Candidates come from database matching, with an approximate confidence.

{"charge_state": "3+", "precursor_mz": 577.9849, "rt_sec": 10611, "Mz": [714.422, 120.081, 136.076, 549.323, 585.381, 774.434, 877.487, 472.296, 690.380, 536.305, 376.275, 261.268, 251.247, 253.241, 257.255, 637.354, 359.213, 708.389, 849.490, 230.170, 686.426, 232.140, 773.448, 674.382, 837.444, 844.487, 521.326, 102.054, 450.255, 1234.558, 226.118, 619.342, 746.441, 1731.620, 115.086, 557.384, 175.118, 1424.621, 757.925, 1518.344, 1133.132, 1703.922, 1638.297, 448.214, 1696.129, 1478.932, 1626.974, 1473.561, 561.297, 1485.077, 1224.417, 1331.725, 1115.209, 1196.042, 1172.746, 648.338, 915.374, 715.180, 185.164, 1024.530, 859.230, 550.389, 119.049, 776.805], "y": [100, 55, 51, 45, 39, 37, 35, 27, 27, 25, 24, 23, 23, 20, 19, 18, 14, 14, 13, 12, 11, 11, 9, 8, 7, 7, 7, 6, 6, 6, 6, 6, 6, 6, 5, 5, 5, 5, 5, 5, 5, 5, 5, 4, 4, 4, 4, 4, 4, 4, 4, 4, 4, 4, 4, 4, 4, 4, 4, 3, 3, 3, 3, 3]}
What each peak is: 102.054 (Imm-E), 120.081 (Imm-F), 136.076 (Imm-Y), 230.170 (intact tag), 359.213 (b1), 376.275 (y1), 472.296 (b2), 536.305 (y2), 557.384 (a3), 585.381 (b3), 619.342 (y3-H2O), 637.354 (y3), 686.426 (a4), 690.380 (y4-H2O), 708.389 (y4), 714.422 (b4), 837.444 (y5-H2O), 849.490 (a5), 877.487 (b5)
Proposed sequence: [TMT6plex]-ELLEYFATC[Carbamidomethyl]K[TMT6plex]
Probability correct: 99%
Precursor error: +0.6 ppm
Intensity explained: 58%
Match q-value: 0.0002
Protein: Twinfilin (MGAL_10B084437, A0A8B6FGA4)

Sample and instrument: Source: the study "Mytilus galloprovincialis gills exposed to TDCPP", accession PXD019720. Sample source (organism): Mytilus galloprovincialis. The sample: run type: fraction series; material: gills; mixed conditions: control, solvent control (acetone) and TDCPP 10 µg/L at 7 and 28 days; extract: high pH reversed-phase peptide fraction; fraction: fraction 6. The peptides result from digestion with trypsin. Instrument | LTQ Orbitrap Elite.